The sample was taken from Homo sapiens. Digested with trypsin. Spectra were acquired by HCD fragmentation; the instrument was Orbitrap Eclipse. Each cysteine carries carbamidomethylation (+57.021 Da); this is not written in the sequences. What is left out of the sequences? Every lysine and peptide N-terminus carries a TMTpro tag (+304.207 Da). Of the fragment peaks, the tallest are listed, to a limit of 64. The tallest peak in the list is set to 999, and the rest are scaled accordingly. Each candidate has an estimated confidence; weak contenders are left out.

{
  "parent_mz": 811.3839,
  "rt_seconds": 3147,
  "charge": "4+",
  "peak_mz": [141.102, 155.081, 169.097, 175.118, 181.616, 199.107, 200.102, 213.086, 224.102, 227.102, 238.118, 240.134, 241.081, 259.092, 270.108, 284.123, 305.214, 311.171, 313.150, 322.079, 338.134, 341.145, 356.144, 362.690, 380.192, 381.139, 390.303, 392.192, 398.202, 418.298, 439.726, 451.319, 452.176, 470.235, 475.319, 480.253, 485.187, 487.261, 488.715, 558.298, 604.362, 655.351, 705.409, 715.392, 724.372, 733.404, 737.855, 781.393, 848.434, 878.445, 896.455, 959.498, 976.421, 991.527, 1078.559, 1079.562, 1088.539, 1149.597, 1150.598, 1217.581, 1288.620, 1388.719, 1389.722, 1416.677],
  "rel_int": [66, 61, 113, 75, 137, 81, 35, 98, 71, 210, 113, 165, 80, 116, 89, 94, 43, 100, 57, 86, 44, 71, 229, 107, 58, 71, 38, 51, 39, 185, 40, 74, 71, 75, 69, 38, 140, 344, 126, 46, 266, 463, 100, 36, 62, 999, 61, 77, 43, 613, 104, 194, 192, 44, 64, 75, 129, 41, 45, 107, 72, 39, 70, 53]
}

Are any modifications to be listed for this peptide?
The answer is yes: phosphorylation on S23.

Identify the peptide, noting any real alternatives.
LGEEPEEEAQGPDAPAAASLPGS[Phospho]PAPSQR (prob. 0.99)

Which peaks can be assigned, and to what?
m/z 141.102: int. AP-CO
m/z 155.081: int. GP
m/z 169.097: int. AP
m/z 175.118: y1
m/z 199.107: int. EP-CO
m/z 200.102: int. AQ
m/z 213.086: int. PD
m/z 227.102: int. EP
m/z 240.134: int. APA
m/z 241.081: int. EE-H2O
m/z 259.092: int. EE
m/z 270.108: int. GPD
m/z 284.123: int. PDA
m/z 305.214: whole tag
m/z 311.171: int. APAA
m/z 313.150: int. PSQ
m/z 322.079: int. PGS[Phospho]
m/z 338.134: int. EEP-H2O
m/z 341.145: int. GPDA
m/z 356.144: int. EEP
m/z 362.690: y7-H3PO4²⁺
m/z 390.303: a1
m/z 398.202: int. PAAAS
m/z 418.298: b1
m/z 439.726: y9-H3PO4²⁺
m/z 470.235: y4-NH3
m/z 475.319: b2
m/z 485.187: int. EEPE
m/z 487.261: y4
m/z 488.715: y9²⁺
m/z 558.298: y5
m/z 604.362: b3
m/z 655.351: y6
m/z 705.409: a4
m/z 715.392: b4-H2O
m/z 724.372: y7-H3PO4
m/z 733.404: b4
m/z 781.393: y8-H3PO4
m/z 878.445: y9-H3PO4
m/z 959.498: b6
m/z 976.421: y9
m/z 991.527: y10-H3PO4
m/z 1078.559: y11-H3PO4
m/z 1079.562: y11-H3PO4+i
m/z 1088.539: b7
m/z 1149.597: y12-H3PO4
m/z 1150.598: y12-H3PO4+i
m/z 1217.581: b8
m/z 1288.620: b9
m/z 1388.719: y15-H3PO4
m/z 1416.677: b10

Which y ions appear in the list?
y1, y4, y5, y6 and y9.

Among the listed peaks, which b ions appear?
b1, b2, b3, b4, b6, b7, b8, b9 and b10.

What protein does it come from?
Formin-2 (FMN2, Q9NZ56), residues 378 to 406.

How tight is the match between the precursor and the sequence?
Error -1.1 ppm vs. calculated m/z 811.3848.